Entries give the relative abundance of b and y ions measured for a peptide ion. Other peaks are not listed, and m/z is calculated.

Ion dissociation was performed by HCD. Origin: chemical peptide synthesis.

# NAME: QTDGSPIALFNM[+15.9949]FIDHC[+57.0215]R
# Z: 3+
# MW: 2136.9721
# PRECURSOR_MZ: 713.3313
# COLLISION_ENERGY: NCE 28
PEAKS
175.119,5 "y1"
230.114,8 "b2"
236.608,3 "y3++"
335.150,6 "y2"
424.198,1 "y6++"
472.209,5 "y3"
489.194,3 "b5"
497.715,2 "y7++"
554.737,8 "y8++"
587.235,15 "y4"
628.271,15 "y9++"
684.813,13 "y10++"
700.320,11 "y5"
720.332,43 "y11++"
776.874,9 "y12++"
825.400,100 "y13++"
847.388,10 "y6"
868.916,7 "y14++"
897.427,15 "y15++"
954.940,21 "y16++"
994.423,4 "y7"
1005.464,7 "y17++"
1108.466,8 "y8"
1255.535,7 "y9"
1368.619,2 "y10"
1439.656,3 "y11"

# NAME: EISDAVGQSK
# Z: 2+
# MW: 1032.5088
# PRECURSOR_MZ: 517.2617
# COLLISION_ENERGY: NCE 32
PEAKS
147.113,3 "y1"
234.145,17 "y2"
243.134,12 "b2"
362.203,4 "y3"
396.198,1 "y8++"
419.225,81 "y4"
518.293,40 "y5"
589.330,43 "y6"
704.357,25 "y7"
791.389,100 "y8"
904.473,2 "y9"

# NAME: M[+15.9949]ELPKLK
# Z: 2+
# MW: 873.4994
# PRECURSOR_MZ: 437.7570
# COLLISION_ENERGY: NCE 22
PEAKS
147.113,24 "y1"
260.197,11 "y2"
277.085,58 "b2"
299.718,2 "y5++"
388.292,4 "y3"
390.169,55 "b3"
485.345,100 "y4"
598.429,54 "y5"
615.317,4 "b5"
727.471,14 "y6"
728.401,17 "b6"

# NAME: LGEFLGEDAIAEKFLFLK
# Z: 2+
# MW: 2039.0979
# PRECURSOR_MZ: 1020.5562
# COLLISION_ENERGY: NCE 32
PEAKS
147.113,22 "y1"
171.113,34 "b2"
260.197,30 "y2"
300.155,100 "b3"
407.265,31 "y3"
447.224,71 "b4"
520.349,19 "y4"
560.308,14 "b5"
617.329,4 "b6"
647.874,3 "y11++"
667.418,22 "y5"
712.395,3 "y12++"
740.906,15 "y13++"
746.372,12 "b7"
760.885,2 "b14++"
795.513,23 "y6"
797.448,18 "y14++"
817.427,4 "b15++"
861.399,7 "b8"
870.982,14 "y15++"
924.555,18 "y7"
932.436,11 "b9"
935.503,4 "y16++"
964.014,5 "y17++"
995.592,51 "y8"
1045.520,6 "b10"
1108.677,21 "y9"
1116.557,2 "b11"
1179.714,25 "y10"
1245.600,2 "b12"
1294.741,30 "y11"
1423.783,15 "y12"
1480.805,75 "y13"
1520.763,5 "b14"
1593.889,21 "y14"
1633.847,4 "b15"
1740.957,2 "y15"
1780.916,2 "b16"